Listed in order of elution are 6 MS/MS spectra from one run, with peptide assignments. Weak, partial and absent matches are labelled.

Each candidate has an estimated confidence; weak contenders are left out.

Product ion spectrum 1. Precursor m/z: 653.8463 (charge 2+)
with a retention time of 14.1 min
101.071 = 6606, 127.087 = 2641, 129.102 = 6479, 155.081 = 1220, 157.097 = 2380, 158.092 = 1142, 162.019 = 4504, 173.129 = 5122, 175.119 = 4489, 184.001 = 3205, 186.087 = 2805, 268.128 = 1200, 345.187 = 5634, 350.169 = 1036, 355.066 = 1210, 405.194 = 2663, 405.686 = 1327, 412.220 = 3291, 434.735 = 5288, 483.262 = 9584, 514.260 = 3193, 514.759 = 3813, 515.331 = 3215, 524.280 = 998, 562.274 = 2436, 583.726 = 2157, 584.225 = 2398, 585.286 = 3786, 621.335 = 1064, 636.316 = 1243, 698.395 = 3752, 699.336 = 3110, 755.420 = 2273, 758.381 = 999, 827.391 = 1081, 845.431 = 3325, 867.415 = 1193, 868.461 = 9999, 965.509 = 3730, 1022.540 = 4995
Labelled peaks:
| m/z | ion |
|---|---|
| 175.12 | y1 +R |
| 345.19 | y3 +P(ox)G |
| 698.40 | y7 |
| 755.42 | y8 +G |
| 868.46 | y9 +P(ox) |
| 434.74 | y9^2+ |
| 965.51 | y10 +P |
| 483.26 | y10^2+ |
| 1022.54 | y11 +G |
| 157.10 | b2 +GV |
| 158.09 | y1-17 |
| 268.13 | b3-17 |
| 129.10 | a2 |
| 127.09 | int(GP-28) |
| 155.08 | int(GP) |
| 186.09 | int(QG) |
| 524.28 | int(P(ox)GPAGK) |
| 101.07 | Q immonium |
Call: GVQGPP(ox)GPAGKP(ox)GR
Confidence: 75%

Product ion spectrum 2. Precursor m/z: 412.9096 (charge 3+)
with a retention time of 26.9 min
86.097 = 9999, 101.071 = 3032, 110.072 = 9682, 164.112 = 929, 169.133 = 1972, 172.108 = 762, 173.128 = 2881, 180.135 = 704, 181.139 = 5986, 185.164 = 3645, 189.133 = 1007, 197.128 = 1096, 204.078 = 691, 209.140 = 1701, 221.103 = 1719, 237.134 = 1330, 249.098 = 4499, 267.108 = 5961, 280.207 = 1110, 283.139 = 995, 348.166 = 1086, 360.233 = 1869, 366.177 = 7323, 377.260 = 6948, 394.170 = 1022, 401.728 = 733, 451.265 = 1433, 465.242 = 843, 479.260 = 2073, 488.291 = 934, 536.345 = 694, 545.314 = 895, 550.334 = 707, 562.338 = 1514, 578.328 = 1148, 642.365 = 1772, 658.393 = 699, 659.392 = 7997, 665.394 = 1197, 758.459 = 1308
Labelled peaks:
| m/z | ion |
|---|---|
| 181.14 | y1 +R(+6) |
| 280.21 | y2 +V |
| 377.26 | y3 +P |
| 189.13 | y3^2+ |
| 562.34 | y5 +GQ |
| 659.39 | y6 +P |
| 758.46 | y7 +V |
| 479.26 | b4 |
| 578.33 | b5 +V |
| 164.11 | y1-17 |
| 360.23 | y3-17 |
| 488.29 | y4-17 |
| 545.31 | y5-17 |
| 642.37 | y6-17 |
| 185.16 | a2 |
| 451.27 | a4 |
| 550.33 | a5 |
| 169.13 | int(VP-28) |
| 197.13 | int(VP) |
| 209.14 | int(HV-28) |
| 237.13 | int(HV) |
| 249.10 | int(EH-18) |
| 267.11 | int(EH) |
| 283.14 | int(PGQ) |
| 348.17 | int(VEH-18) |
| 366.18 | int(VEH) |
| 465.24 | int(VEHV) |
| 86.10 | L/I immonium |
| 101.07 | Q immonium |
| 110.07 | H immonium |
Call: LVEHVPGQPVR(+6)
Confidence: 99%
PTMs: a heavy SILAC label on R11; Share of listed intensity explained: 89%; Backbone bonds with an ion: 6 of 10; Taxon: Homo sapiens

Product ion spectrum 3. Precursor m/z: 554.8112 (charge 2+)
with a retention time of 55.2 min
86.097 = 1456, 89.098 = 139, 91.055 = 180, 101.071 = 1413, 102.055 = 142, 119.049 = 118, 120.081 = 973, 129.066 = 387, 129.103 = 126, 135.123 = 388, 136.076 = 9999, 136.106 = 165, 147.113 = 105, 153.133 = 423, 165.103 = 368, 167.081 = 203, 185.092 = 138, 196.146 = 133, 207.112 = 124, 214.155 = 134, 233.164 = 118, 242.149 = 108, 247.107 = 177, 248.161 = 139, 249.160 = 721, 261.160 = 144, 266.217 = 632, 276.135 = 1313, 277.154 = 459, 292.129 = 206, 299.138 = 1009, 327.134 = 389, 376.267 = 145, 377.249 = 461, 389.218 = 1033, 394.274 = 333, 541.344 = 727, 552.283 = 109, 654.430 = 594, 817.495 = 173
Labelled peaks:
| m/z | ion |
|---|---|
| 153.13 | y1 +K(+6) |
| 266.22 | y2 +I |
| 394.27 | y3 +Q |
| 654.43 | y5 +FL |
| 817.50 | y6 +Y |
| 292.13 | b2 +YQ |
| 135.12 | y1-18 |
| 136.11 | y1-17 |
| 376.27 | y3-18 |
| 377.25 | y3-17 |
| 214.16 | int(LQ-28) |
| 233.16 | int(FL-28) |
| 242.15 | int(LQ) |
| 261.16 | int(FL) |
| 389.22 | int(FLQ) |
| 552.28 | int(QYFL) |
| 86.10 | L/I immonium |
| 101.07 | Q immonium |
| 120.08 | F immonium |
| 136.08 | Y immonium |
Call: YQYFLQIK(+6)
Confidence: 70%

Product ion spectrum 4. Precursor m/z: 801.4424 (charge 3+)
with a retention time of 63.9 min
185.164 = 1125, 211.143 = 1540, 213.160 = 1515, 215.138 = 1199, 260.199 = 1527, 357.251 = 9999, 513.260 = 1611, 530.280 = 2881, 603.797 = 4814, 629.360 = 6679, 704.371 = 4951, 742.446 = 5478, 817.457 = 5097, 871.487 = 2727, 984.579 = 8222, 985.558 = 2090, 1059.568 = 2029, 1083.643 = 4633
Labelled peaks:
| m/z | ion |
|---|---|
| 260.20 | y2 +LK |
| 357.25 | y3 +P |
| 629.36 | y6 +GTN |
| 742.45 | y7 +L |
| 871.49 | y8 +E |
| 984.58 | y9 +I |
| 1083.64 | y10 +V |
| 704.37 | b6 |
| 817.46 | b7 +L |
| 1059.57 | b9 +NQ |
| 530.28 | b9^2+ |
| 603.80 | b10^2+ +M(ox) |
| 185.16 | int(IV-28) |
| 211.14 | int(PL) |
| 213.16 | int(IV) |
Call: K(cam)VTFNGLNQM(ox)IVIELGTNPLK
Confidence: 40%
Other possibilities: (cam)-KVTFNGLNQM(ox)IVIELGTNPLK, 35%
These differ only in where the modification sits.

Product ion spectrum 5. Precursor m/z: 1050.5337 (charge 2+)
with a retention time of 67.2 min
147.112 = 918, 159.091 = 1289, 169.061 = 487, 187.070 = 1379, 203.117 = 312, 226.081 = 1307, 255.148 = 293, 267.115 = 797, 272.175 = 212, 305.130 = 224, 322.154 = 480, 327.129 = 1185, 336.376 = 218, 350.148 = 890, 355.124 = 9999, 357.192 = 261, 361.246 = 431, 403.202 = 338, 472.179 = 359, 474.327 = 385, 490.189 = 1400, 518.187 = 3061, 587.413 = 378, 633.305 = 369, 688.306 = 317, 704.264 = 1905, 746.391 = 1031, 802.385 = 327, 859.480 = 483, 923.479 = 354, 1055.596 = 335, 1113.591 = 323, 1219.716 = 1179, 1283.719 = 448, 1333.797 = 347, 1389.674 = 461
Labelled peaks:
| m/z | ion |
|---|---|
| 147.11 | y1 +K |
| 361.25 | y3 +TL |
| 474.33 | y4 +L |
| 587.41 | y5 +L |
| 1113.59 | y9 |
| 1283.72 | y11 +GL |
| 169.06 | b2 +AD(-h2o) |
| 226.08 | b3 +G |
| 355.12 | b4 +E |
| 518.19 | b5 +Y |
| 704.26 | b6 +W |
| 1219.72 | y11-64 |
| 327.13 | a4 |
| 490.19 | a5 |
| 187.07 | int(GE) |
| 322.15 | int(YW-28) |
| 350.15 | int(YW) |
| 357.19 | int(WLG) |
| 159.09 | W immonium |
Call: AD(-h2o)GEYWLGLQNM(ox)HLLTLK
Confidence: 75%

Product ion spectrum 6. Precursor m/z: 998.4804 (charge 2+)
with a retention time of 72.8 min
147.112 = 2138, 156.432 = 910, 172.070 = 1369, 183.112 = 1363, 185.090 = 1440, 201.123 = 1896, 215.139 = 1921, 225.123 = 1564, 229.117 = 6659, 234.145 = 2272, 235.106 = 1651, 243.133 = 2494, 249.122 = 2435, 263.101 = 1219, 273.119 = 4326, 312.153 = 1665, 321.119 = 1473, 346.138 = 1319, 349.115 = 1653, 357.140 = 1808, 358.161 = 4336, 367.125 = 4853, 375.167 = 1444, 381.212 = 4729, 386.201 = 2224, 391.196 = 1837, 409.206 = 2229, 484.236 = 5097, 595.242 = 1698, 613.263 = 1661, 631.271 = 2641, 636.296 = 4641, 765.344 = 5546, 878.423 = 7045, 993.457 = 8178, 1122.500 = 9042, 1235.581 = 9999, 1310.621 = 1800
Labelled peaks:
| m/z | ion |
|---|---|
| 147.11 | y1 +K |
| 234.15 | y2 +S |
| 381.21 | y3 +F |
| 636.30 | y6 +D(-h2o)GT |
| 765.34 | y7 +E |
| 878.42 | y8 +I |
| 993.46 | y9 +D |
| 1122.50 | y10 +E |
| 1235.58 | y11 +I |
| 229.12 | b2 +LD |
| 631.27 | b6-17 |
| 201.12 | a2 |
| 172.07 | int(GN) |
| 215.14 | int(IE-28) |
| 225.12 | int(IE-18) |
| 235.11 | int(FS) |
| 243.13 | int(IE) |
| 249.12 | int(FT) |
| 263.10 | int(DF) |
| 273.12 | int(TGN) |
| 358.16 | int(IED) |
| 386.20 | int(TGNL) |
Call: LDFTGNLIEDIED(-h2o)GTFSK
Confidence: 60%
Other possibilities: LDFTGNLIEDIEDGT(-h2o)FSK, 25%
These differ only in where the modification sits.
Taxon: Homo sapiens

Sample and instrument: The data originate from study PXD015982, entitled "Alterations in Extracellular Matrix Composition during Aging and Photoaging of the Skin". The specimen is from Homo sapiens. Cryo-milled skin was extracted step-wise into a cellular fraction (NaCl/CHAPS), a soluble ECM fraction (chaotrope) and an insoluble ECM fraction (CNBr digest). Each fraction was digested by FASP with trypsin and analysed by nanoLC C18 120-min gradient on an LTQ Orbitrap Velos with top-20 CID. Experimental condition: material: skin, inner arm (sun-protected). Protease used: trypsin. MS instrument: LTQ Orbitrap Velos.